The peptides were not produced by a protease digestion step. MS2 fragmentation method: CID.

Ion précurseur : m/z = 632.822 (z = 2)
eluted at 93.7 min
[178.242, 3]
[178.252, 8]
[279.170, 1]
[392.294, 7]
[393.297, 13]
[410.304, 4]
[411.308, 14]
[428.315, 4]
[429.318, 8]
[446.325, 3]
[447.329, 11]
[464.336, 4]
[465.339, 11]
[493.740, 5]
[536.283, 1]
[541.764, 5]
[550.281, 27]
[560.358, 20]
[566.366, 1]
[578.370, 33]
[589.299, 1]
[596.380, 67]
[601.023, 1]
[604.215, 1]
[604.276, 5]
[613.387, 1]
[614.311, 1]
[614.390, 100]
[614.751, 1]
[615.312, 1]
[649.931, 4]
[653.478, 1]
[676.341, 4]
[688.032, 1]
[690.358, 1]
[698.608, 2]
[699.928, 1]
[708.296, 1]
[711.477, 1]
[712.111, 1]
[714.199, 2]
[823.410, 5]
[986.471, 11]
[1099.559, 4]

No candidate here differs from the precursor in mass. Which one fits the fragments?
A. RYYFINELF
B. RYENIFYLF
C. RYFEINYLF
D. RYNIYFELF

RYENIFYLF, labeled B. Matched b and y fragment ions: 5 for A, 8 for B, 6 for C and 5 for D.

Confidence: 99%
Peak identities:
y2	279.170
b7²⁺	493.740
b8-NH3²⁺	541.764
b8²⁺	550.281
y4	589.299
b5	676.341
b6	823.410
b7	986.471
b8	1099.559